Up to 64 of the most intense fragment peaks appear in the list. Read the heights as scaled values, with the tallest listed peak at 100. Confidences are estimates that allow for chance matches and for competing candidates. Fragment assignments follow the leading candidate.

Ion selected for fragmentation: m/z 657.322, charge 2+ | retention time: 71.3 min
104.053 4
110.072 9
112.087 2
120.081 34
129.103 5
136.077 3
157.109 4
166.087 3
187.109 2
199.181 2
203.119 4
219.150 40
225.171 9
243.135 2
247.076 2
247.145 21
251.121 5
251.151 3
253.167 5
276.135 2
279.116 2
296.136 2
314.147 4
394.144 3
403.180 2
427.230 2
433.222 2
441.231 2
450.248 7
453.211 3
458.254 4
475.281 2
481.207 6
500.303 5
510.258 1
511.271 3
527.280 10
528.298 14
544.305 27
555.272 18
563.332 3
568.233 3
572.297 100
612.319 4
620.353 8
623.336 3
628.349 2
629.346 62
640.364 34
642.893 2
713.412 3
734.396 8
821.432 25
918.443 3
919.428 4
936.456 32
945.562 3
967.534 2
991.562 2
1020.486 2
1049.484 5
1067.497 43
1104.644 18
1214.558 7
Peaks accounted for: 104.053 imm(M) | 112.087 imm(R-NH3) | 120.081 imm(F) | 166.087 y1 | 219.150 a2 | 247.145 b2 | 276.135 y2-H2O | 394.144 FMD internal | 433.222 y3-NH3 | 450.248 y3 | 563.332 y4 | 620.353 y5 | 734.396 y6 | 821.432 y7 | 918.443 y8-H2O | 919.428 y8-NH3 | 936.456 y8 | 1049.484 y9-H2O | 1067.497 y9 | 1214.558 y10
Putative peptide: VFMDSNGIRQF (99%)
Modifications: none | Matched intensity: 39% | Bond coverage: 9 of 10

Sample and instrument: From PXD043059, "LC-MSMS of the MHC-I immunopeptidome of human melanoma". The biological source of the sample is Homo sapiens. Sample details: extract: MHC class I immunoprecipitated peptides. Measurement was carried out with no protease digestion. Mass spectrometer used: orbitrap.